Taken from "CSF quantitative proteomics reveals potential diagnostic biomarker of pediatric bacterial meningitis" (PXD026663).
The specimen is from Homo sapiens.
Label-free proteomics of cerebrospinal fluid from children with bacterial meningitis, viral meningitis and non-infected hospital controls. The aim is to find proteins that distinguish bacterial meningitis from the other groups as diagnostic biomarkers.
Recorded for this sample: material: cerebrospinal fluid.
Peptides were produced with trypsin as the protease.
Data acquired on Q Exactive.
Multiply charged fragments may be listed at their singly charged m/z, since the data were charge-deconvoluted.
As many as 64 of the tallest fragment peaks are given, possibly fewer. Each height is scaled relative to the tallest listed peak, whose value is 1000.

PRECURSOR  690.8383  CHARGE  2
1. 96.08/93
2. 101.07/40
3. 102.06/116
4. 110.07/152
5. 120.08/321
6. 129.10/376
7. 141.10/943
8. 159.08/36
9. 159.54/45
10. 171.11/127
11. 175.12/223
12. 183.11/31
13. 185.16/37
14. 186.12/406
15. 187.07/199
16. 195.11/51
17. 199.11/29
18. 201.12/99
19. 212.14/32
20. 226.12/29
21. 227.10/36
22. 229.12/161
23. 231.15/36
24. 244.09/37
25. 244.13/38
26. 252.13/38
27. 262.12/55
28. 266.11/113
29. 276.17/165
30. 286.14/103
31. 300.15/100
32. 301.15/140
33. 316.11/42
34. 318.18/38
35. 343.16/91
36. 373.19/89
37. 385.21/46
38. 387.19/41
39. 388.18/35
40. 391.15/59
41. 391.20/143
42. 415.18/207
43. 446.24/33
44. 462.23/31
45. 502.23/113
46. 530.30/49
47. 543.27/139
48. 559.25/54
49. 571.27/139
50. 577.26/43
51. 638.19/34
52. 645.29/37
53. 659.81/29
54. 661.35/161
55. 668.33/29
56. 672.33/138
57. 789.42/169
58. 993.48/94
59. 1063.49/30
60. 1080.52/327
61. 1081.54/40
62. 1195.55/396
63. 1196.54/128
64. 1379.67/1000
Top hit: K[+57.0215]DSGFQMNQLR (confidence 75%); alternatively [+57.0215]-KDSGFQMNQLR (confidence 15%)
Same sequence; the site is what is uncertain.
Source protein: Serotransferrin (TF, P02787)
Observed mass: 1379.662 Da
Peak assignments (best match):
mz,ion
101.07,imm Q
120.08,imm F
175.12,y1
301.15,b2
388.18,b3
530.30,y4
661.35,y5
1063.49,y9-17
1080.52,y9
1195.55,y10